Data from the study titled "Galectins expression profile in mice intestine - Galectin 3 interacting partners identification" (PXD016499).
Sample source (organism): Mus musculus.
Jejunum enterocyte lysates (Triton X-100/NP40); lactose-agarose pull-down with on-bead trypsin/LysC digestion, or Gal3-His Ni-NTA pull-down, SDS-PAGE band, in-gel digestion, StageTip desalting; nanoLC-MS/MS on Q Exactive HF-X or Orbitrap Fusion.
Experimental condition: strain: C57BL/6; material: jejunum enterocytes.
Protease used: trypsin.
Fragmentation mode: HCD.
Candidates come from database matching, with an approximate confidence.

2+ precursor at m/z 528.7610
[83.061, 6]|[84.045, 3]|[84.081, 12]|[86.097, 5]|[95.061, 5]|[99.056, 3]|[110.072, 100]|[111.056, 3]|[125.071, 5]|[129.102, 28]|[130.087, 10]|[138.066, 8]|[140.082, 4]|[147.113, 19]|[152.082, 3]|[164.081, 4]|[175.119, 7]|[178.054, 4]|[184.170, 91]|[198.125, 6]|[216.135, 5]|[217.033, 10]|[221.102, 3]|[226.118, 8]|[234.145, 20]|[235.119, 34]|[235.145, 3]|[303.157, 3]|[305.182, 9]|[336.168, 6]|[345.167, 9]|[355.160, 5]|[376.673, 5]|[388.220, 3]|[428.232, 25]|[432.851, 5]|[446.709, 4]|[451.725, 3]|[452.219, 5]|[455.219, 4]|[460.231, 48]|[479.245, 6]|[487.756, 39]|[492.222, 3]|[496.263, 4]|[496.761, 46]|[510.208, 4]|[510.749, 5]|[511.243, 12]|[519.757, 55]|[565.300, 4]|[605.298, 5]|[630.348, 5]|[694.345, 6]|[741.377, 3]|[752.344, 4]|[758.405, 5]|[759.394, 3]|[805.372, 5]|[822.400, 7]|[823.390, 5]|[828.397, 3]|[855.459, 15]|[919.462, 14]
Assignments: 84.045 [imm E-H2O] | 84.081 [imm K-NH3] | 86.097 [imm L/I] | 110.072 [imm H] | 129.102 [y1-H2O] | 130.087 [y1-NH3] | 147.113 [y1] | 198.125 [int PQ-CO] | 216.135 [y2-H2O] | 226.118 [int PQ] | 234.145 [y2] | 235.119 [b2] | 303.157 [b5++] | 305.182 [y3] | 345.167 [b3-H2O] | 355.160 [int PQE] | 376.673 [b6++] | 388.220 [y4-CH4SO] | 428.232 [y8-CH4SO++] | 446.709 [b8-H2O++] | 451.725 [y8-NH3++] | 452.219 [y4] | 460.231 [y8++] | 492.222 [b4] | 496.761 [prec-CH4SO++] | 519.757 [prec-H2O++] | 565.300 [y5] | 605.298 [b5] | 630.348 [y6-CH4SO] | 694.345 [y6] | 752.344 [b6] | 758.405 [y7-CH4SO] | 805.372 [b7-H2O] | 822.400 [y7] | 823.390 [b7] | 855.459 [y8-CH4SO] | 919.462 [y8]
Plausible peptides:
1. HPQELM[+15.9949]ASK (prob. 99%)
Modified residues: oxidation on M6
Molecular formula: C44H73N13O15S
Precursor error: +0.4 ppm
Bonds covered: 8 of 8
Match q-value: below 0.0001
Organism: Mus musculus
Neutral mass: 1055.507 Da
Order not shown by the fragments: none